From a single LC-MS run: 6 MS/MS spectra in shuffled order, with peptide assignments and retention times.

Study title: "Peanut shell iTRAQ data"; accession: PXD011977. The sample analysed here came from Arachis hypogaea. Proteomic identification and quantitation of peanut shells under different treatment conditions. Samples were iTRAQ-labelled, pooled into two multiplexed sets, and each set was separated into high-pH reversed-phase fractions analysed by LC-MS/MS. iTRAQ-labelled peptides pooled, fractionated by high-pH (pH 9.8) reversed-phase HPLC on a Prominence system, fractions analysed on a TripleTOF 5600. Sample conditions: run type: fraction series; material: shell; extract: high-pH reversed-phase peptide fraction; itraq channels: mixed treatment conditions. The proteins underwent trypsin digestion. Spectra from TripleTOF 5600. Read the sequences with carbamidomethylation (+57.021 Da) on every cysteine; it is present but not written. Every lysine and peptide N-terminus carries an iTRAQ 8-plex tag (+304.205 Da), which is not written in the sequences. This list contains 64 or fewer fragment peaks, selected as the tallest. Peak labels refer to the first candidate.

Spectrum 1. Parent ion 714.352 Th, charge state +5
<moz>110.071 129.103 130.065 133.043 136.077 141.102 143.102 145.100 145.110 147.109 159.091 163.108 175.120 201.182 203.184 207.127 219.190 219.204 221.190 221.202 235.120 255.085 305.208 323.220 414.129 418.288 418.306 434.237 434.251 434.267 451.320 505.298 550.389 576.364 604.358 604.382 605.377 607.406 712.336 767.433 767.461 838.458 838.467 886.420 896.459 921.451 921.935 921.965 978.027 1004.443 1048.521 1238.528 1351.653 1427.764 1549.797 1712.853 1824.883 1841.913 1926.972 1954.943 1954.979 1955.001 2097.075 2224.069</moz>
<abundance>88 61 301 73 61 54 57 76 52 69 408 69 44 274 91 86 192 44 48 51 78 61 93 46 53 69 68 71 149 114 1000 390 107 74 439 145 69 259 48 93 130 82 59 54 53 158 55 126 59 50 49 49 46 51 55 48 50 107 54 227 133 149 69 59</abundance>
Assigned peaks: 110.071 = immonium H; 133.043 = immonium C(cam); 136.077 = immonium Y; 159.091 = immonium W; 235.120 = int PH; 434.251 = b_1+; 451.320 = y_1+; 505.298 = b_2+; 550.389 = y_2+; 576.364 = a_3+; 604.358 = b_3+; 607.406 = y_3+; 767.433 = y_4+; 838.467 = b_5+; 921.451 = b_13++; 1549.797 = b_11+; 1712.853 = b_12+; 1824.883 = b_13-NH3+; 1841.913 = b_13+; 1926.972 = a_14+; 1954.979 = b_14+; 2224.069 = b_16-H2O+
Candidate: EAVPHPDDRVEYELWTNSNDECGVK
Conf.: 0.99
RT: 23.9 min

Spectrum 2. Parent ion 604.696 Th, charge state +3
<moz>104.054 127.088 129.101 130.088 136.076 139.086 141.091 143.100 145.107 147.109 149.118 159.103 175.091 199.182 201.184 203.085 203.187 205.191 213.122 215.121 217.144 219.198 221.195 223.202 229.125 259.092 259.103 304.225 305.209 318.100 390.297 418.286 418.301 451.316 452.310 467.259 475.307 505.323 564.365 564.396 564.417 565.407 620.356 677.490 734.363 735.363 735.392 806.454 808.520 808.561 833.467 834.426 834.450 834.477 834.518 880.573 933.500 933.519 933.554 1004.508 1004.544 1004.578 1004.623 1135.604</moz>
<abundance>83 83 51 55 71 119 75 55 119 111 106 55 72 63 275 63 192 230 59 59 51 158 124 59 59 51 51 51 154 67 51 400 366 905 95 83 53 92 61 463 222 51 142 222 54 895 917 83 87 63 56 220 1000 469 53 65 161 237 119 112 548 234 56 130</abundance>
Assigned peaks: 104.054 = immonium M; 175.091 = int AM-CO; 203.085 = int AM; 390.297 = a_1+; 418.301 = b_1+; 451.316 = y_1+; 505.323 = b_2+; 564.396 = y_2+; 620.356 = b_3+; 677.490 = y_3+; 735.392 = b_4+; 806.454 = a_5+; 808.520 = y_4+; 834.450 = b_5+; 933.519 = b_6+; 1004.544 = b_7+; 1135.604 = b_8+
Candidate: ISDDVVAMLLK
Conf.: 0.99
RT: 52.6 min

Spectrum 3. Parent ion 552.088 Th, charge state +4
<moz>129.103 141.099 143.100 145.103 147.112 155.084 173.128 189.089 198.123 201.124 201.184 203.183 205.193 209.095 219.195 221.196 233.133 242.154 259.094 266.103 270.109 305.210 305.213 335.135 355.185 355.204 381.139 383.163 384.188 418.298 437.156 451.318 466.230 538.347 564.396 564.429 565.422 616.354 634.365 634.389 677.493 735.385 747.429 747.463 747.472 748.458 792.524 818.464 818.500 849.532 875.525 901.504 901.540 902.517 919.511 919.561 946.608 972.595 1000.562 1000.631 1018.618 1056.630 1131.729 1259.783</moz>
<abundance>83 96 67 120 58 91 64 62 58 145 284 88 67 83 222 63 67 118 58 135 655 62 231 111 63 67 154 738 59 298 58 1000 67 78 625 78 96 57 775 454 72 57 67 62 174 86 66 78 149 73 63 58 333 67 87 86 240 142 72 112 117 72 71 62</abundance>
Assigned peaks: 270.109 = int PGD; 305.213 = intact tag; 418.298 = b_1+; 451.318 = y_1+; 564.396 = y_2+; 616.354 = b_3-H2O+; 634.365 = b_3+; 677.493 = y_3+; 747.463 = b_4+; 792.524 = y_4+; 818.500 = b_5+; 849.532 = y_5+; 901.540 = b_6-H2O+; 919.561 = b_6+; 946.608 = y_6+; 1018.618 = b_7+; 1056.630 = y_7-H2O+; 1259.783 = b_9+
Candidate: ITDIATVLQPGDILK
Conf.: 0.99
RT: 50.8 min

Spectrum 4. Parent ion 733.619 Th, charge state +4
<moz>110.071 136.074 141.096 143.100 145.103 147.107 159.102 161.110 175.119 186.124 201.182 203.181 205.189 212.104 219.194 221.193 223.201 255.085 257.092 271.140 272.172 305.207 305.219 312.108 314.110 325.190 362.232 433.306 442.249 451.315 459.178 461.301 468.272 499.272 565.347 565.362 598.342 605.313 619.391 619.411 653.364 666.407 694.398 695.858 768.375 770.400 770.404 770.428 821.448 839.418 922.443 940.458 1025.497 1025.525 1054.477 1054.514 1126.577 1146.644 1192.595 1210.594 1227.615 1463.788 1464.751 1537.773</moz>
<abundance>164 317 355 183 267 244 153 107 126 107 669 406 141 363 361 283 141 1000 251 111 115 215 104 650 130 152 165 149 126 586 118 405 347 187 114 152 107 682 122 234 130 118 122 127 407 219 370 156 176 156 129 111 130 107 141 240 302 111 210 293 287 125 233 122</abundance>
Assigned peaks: 110.071 = immonium H; 136.074 = immonium Y; 271.140 = int VGN; 325.190 = y_3-NH3++; 362.232 = b_1+; 433.306 = a_2+; 442.249 = b_6++; 451.315 = y_1+; 461.301 = b_2+; 499.272 = b_7++; 605.313 = b_9-H2O++; 666.407 = y_3+; 695.858 = b_10++; 770.404 = b_5+; 1025.497 = y_6+; 1126.577 = b_8+; 1210.594 = b_9-NH3+; 1227.615 = b_9+; 1537.773 = b_11+
Candidate: GVHGDLNETYFVGNVDEDSQK
Conf.: 0.99
RT: 19.9 min

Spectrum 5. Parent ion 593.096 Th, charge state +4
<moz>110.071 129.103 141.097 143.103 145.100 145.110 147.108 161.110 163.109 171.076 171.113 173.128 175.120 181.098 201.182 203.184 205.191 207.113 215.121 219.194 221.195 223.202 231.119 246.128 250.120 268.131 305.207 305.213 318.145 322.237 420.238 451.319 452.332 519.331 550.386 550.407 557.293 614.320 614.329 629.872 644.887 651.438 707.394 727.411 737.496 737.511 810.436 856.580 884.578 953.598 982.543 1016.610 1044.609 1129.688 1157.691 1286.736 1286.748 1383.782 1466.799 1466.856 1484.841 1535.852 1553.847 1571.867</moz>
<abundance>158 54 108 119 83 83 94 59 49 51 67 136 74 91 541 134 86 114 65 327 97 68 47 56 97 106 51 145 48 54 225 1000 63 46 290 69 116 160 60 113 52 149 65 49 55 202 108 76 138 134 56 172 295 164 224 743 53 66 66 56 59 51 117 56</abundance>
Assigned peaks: 305.213 = intact tag; 451.319 = y_1+; 550.386 = y_2+; 651.438 = y_3+; 737.511 = b_1+; 856.580 = a_2+; 884.578 = b_2+; 1016.610 = a_3+; 1044.609 = b_3+; 1157.691 = b_4+; 1286.736 = b_5+; 1383.782 = b_6+; 1484.841 = b_7+; 1553.847 = b_8-H2O+; 1571.867 = b_8+
Candidate: KFCLEPTSFTVK
Conf.: 0.99
RT: 25.1 min

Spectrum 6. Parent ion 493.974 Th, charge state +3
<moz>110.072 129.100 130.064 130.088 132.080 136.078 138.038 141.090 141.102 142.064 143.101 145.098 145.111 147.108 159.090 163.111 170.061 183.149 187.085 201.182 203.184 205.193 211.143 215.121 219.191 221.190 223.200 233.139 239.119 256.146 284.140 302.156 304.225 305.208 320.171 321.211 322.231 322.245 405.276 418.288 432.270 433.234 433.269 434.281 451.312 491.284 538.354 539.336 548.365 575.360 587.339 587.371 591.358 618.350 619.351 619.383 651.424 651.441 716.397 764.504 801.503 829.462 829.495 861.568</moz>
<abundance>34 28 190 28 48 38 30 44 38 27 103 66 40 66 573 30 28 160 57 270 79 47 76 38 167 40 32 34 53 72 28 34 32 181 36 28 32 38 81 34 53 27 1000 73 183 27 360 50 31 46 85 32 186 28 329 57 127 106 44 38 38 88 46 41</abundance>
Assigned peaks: 159.090 = immonium W; 183.149 = int PL-CO; 211.143 = int PL; 284.140 = int WP; 405.276 = a_1+; 433.269 = b_1+; 451.312 = y_1+; 538.354 = y_2+; 591.358 = a_2+; 619.351 = b_2+; 651.441 = y_3+; 716.397 = b_3+; 764.504 = y_4+; 829.495 = b_4+; 861.568 = y_5+
Candidate: QWPLISK
Conf.: 0.99
RT: 23.3 min